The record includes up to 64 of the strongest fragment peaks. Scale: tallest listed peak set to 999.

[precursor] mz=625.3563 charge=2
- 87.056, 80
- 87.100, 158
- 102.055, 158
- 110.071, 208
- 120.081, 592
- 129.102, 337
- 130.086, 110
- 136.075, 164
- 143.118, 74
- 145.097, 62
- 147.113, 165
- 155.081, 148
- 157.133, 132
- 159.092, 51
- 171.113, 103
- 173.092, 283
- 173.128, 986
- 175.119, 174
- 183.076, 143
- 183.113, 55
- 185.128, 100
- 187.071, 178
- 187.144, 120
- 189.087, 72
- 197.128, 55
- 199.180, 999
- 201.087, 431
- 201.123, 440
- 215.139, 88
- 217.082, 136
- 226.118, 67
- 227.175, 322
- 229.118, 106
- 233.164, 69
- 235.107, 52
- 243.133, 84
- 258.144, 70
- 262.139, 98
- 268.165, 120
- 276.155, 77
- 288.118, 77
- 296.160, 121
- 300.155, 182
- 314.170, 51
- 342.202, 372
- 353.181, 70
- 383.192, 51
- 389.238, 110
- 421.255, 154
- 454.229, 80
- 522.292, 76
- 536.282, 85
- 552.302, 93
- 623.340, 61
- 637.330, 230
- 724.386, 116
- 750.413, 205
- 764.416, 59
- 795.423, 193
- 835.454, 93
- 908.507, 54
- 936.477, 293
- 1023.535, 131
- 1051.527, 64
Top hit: LLDIATAYLEK
Assignment confidence: very high
Lower-ranked matches: nothing close
Modifications: none
Elemental formula: C58H96N12O18
Theoretical neutral mass: 1248.6966 Da
Precursor mass error: +1.2 ppm
Share of listed intensity explained: 34%
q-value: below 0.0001
Source protein: Methionine synthase (metH, B6ELR4)
Location: 633-643
Species: Aliivibrio salmonicida
Measured neutral mass: 1248.698 Da
Residues whose order the peaks leave open: none
Fragment matches: 199.180 a2, 342.202 b3, 129.102 y1-H2O, 227.175 b2, 795.423 y7, 300.155 int(DIA), 147.113 y1, 136.075 imm. Y, 102.055 imm. E, 1023.535 y9, 724.386 y6, 130.086 y1-NH3, 389.238 y3, 552.302 y4, 276.155 y2, 258.144 y2-H2O, 623.340 y5, 908.507 y8
Another precursor seems to contribute: EAIGELTDVFR (2+, m/z 625.33): 175.119 y1, 201.087 b2, 314.170 b3, 421.255 y3, 536.282 y4, 637.330 y5, 750.413 y6, 936.477 y8

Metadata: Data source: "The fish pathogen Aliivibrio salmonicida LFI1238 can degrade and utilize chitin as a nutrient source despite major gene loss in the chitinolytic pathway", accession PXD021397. The sample derives from Aliivibrio salmonicida LFI1238. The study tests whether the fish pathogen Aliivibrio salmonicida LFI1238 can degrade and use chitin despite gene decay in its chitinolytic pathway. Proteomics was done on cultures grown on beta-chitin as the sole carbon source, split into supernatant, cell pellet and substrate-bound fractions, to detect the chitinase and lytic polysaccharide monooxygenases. Conditions of this sample: strain: LFI1238; medium: minimal medium with 1% beta-chitin as sole carbon source; time: mid-exponential phase. Proteolytic enzyme: trypsin. Instrument = Q Exactive; fragmentation = HCD.